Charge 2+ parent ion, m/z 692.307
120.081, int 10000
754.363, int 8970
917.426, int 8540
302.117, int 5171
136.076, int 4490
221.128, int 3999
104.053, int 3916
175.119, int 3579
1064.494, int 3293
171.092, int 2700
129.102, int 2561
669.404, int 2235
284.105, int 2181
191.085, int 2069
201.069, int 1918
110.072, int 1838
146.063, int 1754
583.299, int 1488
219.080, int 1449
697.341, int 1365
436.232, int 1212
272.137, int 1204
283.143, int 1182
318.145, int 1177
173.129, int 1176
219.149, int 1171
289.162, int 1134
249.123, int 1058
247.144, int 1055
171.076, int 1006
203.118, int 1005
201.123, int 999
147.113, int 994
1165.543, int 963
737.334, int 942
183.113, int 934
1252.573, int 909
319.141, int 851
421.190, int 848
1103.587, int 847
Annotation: 104.053 = immonium M; 120.081 = immonium F; 136.076 = immonium Y; 175.119 = y1; 191.085 = a2; 201.069 = b2-H2O; 219.080 = b2; 221.128 = internal TF-CO; 249.123 = internal TF; 272.137 = y2-NH3; 289.162 = y2; 302.117 = b3-H2O; 319.141 = internal GNF; 436.232 = y3; 583.299 = y4; 697.341 = y5; 737.334 = y6-NH3; 754.363 = y6; 917.426 = y7; 1064.494 = y8; 1165.543 = y9; 1252.573 = y10
Possible identities:
* MSTFYGNFFNR | 99%
Modifications: none | Elemental formula: C64H86N16O17S | Monoisotopic mass: 1382.6078 Da | Bond coverage: 10 of 10 | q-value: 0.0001 | Order not fixed by the main ion series: none

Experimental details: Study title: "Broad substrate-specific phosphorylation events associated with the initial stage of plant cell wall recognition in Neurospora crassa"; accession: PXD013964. The sample was sourced from Neurospora crassa. Sample conditions: strain: FGSC 2489; genotype: wild type; medium: Vogel's salts, pre-grown on 2% sucrose; treatment: glucomannodextrins; dose: 2 mM; time: 2 minute. The protease used was trypsin. Recorded on Q Exactive.